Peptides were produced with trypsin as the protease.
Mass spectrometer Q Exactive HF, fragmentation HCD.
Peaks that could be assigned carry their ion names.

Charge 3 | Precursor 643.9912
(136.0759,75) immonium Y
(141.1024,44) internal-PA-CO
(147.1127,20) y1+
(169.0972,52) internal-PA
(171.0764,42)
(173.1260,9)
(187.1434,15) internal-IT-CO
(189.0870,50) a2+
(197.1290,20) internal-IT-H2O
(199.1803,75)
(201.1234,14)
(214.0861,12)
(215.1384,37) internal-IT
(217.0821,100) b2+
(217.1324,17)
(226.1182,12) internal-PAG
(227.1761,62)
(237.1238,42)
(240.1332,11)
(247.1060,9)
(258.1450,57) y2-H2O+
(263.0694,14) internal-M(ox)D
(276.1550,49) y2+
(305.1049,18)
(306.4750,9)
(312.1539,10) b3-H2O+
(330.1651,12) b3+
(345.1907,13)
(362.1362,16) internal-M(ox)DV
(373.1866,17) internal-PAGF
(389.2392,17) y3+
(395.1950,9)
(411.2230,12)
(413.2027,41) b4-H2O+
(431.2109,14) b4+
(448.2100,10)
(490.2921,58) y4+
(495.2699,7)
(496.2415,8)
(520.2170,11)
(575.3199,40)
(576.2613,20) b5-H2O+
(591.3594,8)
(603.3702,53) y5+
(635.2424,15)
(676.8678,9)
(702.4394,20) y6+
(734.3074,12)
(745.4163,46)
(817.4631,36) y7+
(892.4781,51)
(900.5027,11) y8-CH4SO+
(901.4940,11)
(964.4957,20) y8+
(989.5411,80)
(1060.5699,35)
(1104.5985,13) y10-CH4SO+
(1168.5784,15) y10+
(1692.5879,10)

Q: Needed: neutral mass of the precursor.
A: Neutral mass: 1928.952 Da; formula: (m/z − 1.00728) × 3.

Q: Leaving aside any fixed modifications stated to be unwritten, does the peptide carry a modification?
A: Affirmative: oxidation on M10.

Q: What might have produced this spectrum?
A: TDITYPAGFM(ox)DVITIEK
How sure: 0.99

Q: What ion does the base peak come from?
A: m/z 217.0821 is assigned as b2+, that is, the first 2 residues (TD), charge 1+.

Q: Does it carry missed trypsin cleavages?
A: No site was missed.